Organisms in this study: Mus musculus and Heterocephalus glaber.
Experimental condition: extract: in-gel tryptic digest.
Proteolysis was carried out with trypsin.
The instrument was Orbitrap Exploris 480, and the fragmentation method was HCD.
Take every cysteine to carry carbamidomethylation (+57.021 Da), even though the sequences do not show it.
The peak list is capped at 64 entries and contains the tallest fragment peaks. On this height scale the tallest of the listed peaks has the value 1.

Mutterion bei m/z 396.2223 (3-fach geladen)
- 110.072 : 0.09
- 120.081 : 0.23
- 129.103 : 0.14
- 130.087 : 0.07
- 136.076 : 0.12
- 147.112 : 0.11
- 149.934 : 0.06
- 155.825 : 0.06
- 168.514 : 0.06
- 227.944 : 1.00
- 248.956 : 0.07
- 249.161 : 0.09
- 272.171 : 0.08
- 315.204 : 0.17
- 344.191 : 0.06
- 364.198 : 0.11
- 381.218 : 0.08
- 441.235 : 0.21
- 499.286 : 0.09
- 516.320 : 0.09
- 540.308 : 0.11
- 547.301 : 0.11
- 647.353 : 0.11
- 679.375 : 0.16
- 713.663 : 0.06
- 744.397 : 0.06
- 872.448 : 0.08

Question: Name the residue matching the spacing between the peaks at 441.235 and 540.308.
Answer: The gap is 99.073, which matches valine (V), residue mass 99.068.

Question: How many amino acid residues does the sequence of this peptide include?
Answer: 10 amino acid residues.

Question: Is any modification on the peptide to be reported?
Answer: No, nothing to report.

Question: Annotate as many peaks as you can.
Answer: 120.081 [imm. F]; 441.235 [b3]; 315.204 [y3]; 129.103 [y1-18]; 647.353 [y6]; 147.112 [y1]; 540.308 [b4]; 110.072 [imm. H]; 872.448 [b7]; 130.087 [y1-17]; 344.191 [b5^2]; 744.397 [b6]

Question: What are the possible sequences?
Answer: FRHVFGQPAK [0.99]

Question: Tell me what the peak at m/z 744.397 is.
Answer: That peak, m/z 744.397, is b6: the first 6 residues (FRHVFG), charge 1+.

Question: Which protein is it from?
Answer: Coronin-1A (Coro1a, O89053, Mus musculus), residues 11 to 20 (other genes whose proteins hold it: 1).

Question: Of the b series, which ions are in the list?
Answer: b3, b4, b5, b6 and b7.

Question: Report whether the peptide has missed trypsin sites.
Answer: 1 skipped, after R2.